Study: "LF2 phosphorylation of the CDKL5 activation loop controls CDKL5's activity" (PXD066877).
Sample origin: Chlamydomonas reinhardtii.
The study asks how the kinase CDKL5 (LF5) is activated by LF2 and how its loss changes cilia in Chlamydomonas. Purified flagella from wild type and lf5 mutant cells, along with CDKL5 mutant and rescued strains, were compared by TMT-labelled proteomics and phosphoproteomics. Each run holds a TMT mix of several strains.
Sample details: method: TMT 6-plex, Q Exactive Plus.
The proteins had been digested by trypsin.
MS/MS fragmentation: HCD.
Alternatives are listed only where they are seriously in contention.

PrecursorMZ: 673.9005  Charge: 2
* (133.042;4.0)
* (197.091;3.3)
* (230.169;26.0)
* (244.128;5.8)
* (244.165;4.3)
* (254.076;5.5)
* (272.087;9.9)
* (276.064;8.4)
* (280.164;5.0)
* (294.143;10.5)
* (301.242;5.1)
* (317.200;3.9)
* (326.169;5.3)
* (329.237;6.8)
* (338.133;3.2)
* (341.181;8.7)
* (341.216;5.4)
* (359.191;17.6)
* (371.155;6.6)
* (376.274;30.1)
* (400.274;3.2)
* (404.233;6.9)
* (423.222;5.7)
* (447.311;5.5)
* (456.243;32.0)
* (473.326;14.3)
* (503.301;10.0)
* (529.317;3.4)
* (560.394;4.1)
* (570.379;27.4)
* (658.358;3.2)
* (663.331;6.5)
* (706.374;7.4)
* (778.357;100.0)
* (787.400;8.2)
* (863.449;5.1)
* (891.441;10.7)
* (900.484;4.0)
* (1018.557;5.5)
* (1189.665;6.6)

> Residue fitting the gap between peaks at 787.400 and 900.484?
The residue mass of leucine or isoleucine (L/I) is 113.084, which matches the gap of 113.084.

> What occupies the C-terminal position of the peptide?
K (lysine).

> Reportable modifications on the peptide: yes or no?
Yes. What should be reported: a TMT 6/10/11-plex tag on the N-terminus and a TMT 6/10/11-plex tag on K8.

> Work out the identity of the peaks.
230.169 (cleaved tag) | 301.242 (a1+) | 329.237 (b1+) | 376.274 (y1+) | 400.274 (b2+) | 447.311 (y2+) | 529.317 (b3+) | 560.394 (y3+) | 658.358 (b4+) | 787.400 (b5+) | 900.484 (b6+) | 1018.557 (y7+)

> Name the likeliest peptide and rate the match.
[+229.1629]-VAEEEIAK[+229.1629] (99%)